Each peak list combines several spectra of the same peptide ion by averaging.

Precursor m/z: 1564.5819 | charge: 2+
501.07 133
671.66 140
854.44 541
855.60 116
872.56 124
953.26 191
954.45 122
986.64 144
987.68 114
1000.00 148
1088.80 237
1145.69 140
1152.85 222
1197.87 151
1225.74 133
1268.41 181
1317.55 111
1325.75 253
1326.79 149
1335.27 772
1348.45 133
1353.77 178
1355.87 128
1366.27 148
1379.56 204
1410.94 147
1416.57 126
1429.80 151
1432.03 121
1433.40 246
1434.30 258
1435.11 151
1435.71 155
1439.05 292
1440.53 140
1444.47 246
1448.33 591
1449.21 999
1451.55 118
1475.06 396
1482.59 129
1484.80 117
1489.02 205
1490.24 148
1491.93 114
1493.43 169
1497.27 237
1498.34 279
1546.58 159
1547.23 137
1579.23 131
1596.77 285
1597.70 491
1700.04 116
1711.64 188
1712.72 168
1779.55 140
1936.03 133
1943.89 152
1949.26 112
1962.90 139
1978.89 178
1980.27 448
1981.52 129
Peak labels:
501.07: y3 +YYK[Dimethyl]
872.56: y7
1225.74: y10 +THN[Deamidated]
1597.70: y13 +ENE
1317.55: y21++
854.44: b7
953.26: b8 +V
1416.57: b11 +S[Phospho]S[Phospho]E
1451.55: y12-NH3
1433.40: b12-H3PO4
855.60: b7 isotope
954.45: b8 isotope
1434.30: b12-H3PO4 isotope
First choice: [Dimethyl]-VHDDDEDVS[Phospho]S[Phospho]EDENETHN[Deamidated]SNAVYYK[Dimethyl] (confidence 0.50) / [Dimethyl]-VHDDDEDVS[Phospho]S[Phospho]EDEN[Deamidated]ETHNSNAVYYK[Dimethyl] (confidence 0.20) / [Dimethyl]-VHDDDEDVS[Phospho]S[Phospho]EDENETHNSN[Deamidated]AVYYK[Dimethyl] (confidence 0.15)
The doubt is over which residue is modified.

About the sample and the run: Organism of origin: Arabidopsis thaliana. How were the ions fragmented? By CID. Fragment masses are of low resolution, good to about 0.5 m/z.